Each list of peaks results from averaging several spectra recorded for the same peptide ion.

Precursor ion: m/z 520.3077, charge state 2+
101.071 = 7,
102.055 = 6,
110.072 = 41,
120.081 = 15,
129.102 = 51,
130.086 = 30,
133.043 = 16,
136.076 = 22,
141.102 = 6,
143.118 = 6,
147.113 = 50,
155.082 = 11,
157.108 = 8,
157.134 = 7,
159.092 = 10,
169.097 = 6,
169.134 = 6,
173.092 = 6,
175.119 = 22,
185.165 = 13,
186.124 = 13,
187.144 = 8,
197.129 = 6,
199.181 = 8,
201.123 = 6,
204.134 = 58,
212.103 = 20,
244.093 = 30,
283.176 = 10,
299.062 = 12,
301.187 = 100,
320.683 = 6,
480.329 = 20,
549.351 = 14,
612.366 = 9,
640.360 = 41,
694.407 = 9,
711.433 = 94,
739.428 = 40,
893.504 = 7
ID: RPLLC[+57.0215]VPGK
Confidence: confident
Modifications: carbamidomethylation on C5
Formula: C46H82N14O11S
Calculated mass: 1038.6008 Da
Share of listed intensity explained: 67%
Species: Escherichia coli
Stretches of unproven order: R1-L4
Fragment assignments: 147.113 = y1; 204.134 = y2; 301.187 = y3; 480.329 = b4; 640.360 = b5; 320.683 = b5++; 739.428 = b6; 893.504 = b8; 129.102 = y1-H2O; 130.086 = y1-NH3; 186.124 = y2-H2O; 283.176 = y3-H2O; 612.366 = a5; 711.433 = a6; 155.082 = int(PG); 169.134 = int(VP-CO); 197.129 = int(VP); 133.043 = Imm-C(cam)

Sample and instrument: Species of origin: Escherichia coli. Method used for fragmentation: HCD.